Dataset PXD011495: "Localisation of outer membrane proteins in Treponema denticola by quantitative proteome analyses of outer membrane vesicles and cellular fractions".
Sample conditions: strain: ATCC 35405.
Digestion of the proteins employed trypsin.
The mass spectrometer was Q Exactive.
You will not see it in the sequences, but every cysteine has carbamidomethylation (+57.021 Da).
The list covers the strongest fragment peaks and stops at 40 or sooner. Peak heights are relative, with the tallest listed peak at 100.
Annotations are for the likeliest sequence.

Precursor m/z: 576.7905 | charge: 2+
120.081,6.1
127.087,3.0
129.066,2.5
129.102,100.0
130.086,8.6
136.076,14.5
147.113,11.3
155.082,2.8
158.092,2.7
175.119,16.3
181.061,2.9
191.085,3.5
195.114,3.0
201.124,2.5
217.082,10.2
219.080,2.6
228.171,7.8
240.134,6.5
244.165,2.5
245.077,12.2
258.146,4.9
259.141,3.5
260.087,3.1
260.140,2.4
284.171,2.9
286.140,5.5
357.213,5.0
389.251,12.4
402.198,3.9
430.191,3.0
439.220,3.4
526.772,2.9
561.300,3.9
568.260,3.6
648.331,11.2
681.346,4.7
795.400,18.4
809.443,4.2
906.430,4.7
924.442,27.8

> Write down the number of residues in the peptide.
The peptide is 9 residues long.

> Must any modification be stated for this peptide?
Negative.

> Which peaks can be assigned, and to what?
mz,ion
147.113,y1
439.220,y3
568.260,y4
681.346,y5
809.443,y6
245.077,b2
129.102,y1-H2O
130.086,y1-NH3
258.146,y2-H2O
217.082,a2
357.213,EVK internal
136.076,Y immonium

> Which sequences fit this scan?
- DEVKIEYEK, 99%